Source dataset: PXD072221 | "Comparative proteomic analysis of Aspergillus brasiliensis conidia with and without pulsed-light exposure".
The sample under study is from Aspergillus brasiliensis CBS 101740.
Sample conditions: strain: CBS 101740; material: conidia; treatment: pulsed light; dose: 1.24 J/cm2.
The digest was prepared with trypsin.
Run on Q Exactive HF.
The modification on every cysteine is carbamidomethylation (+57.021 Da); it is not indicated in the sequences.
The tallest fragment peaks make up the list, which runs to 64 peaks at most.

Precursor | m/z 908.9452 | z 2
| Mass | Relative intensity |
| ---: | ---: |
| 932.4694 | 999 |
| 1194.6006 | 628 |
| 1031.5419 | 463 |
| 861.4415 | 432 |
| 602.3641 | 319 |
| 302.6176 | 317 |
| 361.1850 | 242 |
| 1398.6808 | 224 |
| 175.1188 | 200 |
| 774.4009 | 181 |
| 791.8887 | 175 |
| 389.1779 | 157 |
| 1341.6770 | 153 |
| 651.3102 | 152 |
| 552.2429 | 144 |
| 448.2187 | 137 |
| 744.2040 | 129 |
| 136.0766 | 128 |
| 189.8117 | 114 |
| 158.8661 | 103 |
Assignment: FSPSGFYVASGDASGIVR
Confidence: near certain
Also possible: none close
Calculated mass: 1815.8792 Da | Mass error: -1.8 ppm | Protein match: Integral membrane bound transporter domain-containing protein (ASPBRDRAFT_117004, A0A1L9UUZ8) | Protein positions: 41-58 | Observed mass: 1815.876 Da
Interpreted peaks: y1 = 175.1188, y6 = 602.3641, y8 = 774.4009, y9 = 861.4415, y10 = 932.4694, y11 = 1031.5419, y12 = 1194.6006, y13 = 1341.6770, y14 = 1398.6808, y16^2 = 791.8887, internal-PSGF = 389.1779, internal-PSGFY = 552.2429, internal-PSGFYV = 651.3102, imm(Y) = 136.0766